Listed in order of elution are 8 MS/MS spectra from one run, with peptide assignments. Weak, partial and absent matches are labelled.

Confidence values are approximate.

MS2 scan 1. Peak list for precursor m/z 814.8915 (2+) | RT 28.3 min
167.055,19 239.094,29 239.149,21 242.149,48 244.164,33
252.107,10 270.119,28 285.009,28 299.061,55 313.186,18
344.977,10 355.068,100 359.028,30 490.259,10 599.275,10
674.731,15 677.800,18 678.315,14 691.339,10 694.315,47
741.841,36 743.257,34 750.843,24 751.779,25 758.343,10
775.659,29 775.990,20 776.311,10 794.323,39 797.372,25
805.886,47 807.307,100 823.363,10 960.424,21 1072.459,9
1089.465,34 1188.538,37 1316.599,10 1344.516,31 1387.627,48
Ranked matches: none found

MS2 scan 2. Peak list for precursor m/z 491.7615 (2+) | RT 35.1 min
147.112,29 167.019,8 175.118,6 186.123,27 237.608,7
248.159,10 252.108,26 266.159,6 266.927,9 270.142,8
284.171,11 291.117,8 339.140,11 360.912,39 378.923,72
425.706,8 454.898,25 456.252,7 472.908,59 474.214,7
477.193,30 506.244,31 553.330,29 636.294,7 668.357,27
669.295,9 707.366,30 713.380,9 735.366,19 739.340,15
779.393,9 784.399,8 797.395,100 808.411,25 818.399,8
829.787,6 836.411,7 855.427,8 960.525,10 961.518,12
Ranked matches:
* GKEDALVTK, carrying a sodium ion in place of a proton (+21.982 Da) at an undetermined site (strong, 90%)
Peak identities:
* 147.112 = y1
* 186.123 = b2
* 248.159 = y2
* 636.294 = b6
* 668.357 = y6
* 707.366 = a7
* 735.366 = b7
* 779.393 = y7-H2O
* 797.395 = y7
* 808.411 = a8
* 818.399 = b8-H2O
* 836.411 = b8

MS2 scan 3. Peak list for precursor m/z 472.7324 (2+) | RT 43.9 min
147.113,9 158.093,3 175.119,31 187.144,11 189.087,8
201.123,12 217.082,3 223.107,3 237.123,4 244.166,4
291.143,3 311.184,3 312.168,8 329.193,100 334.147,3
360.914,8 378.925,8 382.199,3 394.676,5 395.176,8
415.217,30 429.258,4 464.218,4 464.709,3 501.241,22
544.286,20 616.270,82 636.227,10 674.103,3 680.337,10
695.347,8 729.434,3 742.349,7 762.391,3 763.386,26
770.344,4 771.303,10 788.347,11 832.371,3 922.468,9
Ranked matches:
* DIIHDPGR, carrying a sodium ion in place of a proton (+21.982 Da) at an undetermined site (strong, 90%)
Peak identities:
* 158.093 = y1-NH3
* 175.119 = y1
* 223.107 = a2
* 291.143 = y5++
* 311.184 = y3-H2O
* 312.168 = y3-NH3
* 329.193 = y3
* 464.218 = parent-NH3++
* 501.241 = b4
* 616.270 = b5
* 742.349 = a7
* 770.344 = b7

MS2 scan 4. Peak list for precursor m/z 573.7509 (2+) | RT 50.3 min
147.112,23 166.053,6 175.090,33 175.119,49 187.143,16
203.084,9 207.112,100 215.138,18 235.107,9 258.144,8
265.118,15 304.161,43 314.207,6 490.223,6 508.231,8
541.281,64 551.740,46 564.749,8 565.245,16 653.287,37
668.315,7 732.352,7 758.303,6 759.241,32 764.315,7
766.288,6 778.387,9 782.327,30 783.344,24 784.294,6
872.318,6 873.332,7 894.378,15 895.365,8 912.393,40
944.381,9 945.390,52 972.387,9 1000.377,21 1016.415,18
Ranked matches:
* SFEDEEIQK with a sodium ion in place of a proton (+21.982 Da) (unlocalised) (strong, 90%)
Peak identities:
* 147.112 = y1
* 207.112 = a2
* 235.107 = b2
* 258.144 = y2-NH3
* 564.749 = parent-H2O++
* 759.241 = b6
* 783.344 = y6
* 872.318 = b7
* 894.378 = y7-H2O
* 895.365 = y7-NH3
* 912.393 = y7
* 972.387 = a8
* 1000.377 = b8

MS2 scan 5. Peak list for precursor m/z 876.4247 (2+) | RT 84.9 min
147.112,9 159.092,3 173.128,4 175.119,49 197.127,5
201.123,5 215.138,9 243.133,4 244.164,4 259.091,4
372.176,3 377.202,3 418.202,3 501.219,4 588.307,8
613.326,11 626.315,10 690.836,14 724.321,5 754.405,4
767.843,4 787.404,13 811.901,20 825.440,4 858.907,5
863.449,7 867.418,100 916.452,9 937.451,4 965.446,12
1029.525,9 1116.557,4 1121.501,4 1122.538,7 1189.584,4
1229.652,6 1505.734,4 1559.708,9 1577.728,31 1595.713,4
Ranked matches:
* ELEELSLEAQGIGADR with a sodium ion in place of a proton (+21.982 Da) (unlocalised) (strong, 90%)
Peak identities:
* 173.128 = int LS-CO
* 175.119 = y1
* 201.123 = int LS
* 215.138 = a2
* 243.133 = b2
* 372.176 = b3
* 418.202 = y4
* 588.307 = y6
* 690.836 = y13++
* 787.404 = y8
* 811.901 = y15++
* 867.418 = parent-H2O++
* 916.452 = y9
* 937.451 = a8
* 965.446 = b8
* 1029.525 = y10
* 1116.557 = y11
* 1229.652 = y12
* 1559.708 = b15-H2O
* 1577.728 = b15

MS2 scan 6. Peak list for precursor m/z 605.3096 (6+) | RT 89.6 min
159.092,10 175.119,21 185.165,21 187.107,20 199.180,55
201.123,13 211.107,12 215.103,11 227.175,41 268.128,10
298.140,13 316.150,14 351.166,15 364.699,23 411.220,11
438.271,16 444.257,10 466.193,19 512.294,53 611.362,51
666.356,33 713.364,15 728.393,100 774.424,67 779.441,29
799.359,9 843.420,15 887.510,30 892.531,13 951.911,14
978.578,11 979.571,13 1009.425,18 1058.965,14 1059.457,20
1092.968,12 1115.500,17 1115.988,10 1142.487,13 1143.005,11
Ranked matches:
* ILIVDWDVHHGNGTQHIFEEDPSVLYVSLHR picked at isotope +1 (weak, 60%)
* none of these (weak, 40%)
Peak identities:
* 159.092 = imm(W)
* 175.119 = y1
* 199.180 = a2
* 227.175 = b2
* 444.257 = y7++
* 512.294 = y4
* 611.362 = y5
* 774.424 = y6
* 843.420 = b15++
* 887.510 = y7

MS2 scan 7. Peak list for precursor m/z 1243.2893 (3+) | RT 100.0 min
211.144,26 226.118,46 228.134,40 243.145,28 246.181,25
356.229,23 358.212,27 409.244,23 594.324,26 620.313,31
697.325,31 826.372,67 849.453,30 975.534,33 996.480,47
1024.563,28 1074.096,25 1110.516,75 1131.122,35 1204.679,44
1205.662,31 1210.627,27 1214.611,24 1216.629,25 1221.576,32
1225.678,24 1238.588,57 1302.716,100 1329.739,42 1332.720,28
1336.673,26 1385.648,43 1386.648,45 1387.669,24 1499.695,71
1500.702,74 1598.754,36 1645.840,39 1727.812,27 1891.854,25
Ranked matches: none found

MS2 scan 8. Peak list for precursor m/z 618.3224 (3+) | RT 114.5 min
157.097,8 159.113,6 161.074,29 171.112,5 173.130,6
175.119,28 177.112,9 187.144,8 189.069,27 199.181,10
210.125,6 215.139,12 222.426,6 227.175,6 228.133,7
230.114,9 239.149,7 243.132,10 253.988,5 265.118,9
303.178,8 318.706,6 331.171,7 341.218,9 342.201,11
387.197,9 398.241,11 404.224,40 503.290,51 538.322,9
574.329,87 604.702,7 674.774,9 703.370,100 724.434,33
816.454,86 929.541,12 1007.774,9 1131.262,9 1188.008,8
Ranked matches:
* GMEYTLDLLLEAVTQR picked at isotope +1 (very strong, 99%)
Modifications: none; Intensity explained: 76%; Cleavages seen: 9 of 15
Peak identities:
* 161.074 = a2
* 171.112 = int AV
* 175.119 = y1
* 187.144 = int TL-CO
* 189.069 = b2
* 199.181 = int LL-CO
* 215.139 = int TL
* 227.175 = int LL
* 230.114 = int TQ
* 243.132 = int LE
* 265.118 = int YT
* 303.178 = y2
* 342.201 = int LDL
* 387.197 = y3-NH3
* 404.224 = y3
* 503.290 = y4
* 574.329 = y5
* 703.370 = y6
* 816.454 = y7
* 929.541 = y8

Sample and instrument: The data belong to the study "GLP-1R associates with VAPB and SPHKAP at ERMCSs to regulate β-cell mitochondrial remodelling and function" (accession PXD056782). The sample is from Rattus norvegicus. The study asks how the activated GLP-1 receptor in pancreatic beta cells links to mitochondrial remodelling. Anti-FLAG co-immunoprecipitates from rat INS-1 832/3 cells stably expressing SNAP/FLAG-tagged human GLP-1R were analysed by label-free LC-MS/MS to define receptor interactors under vehicle versus brief agonist stimulation. Protein digestion was performed with trypsin. Note that the data were acquired on Q Exactive with HCD fragmentation.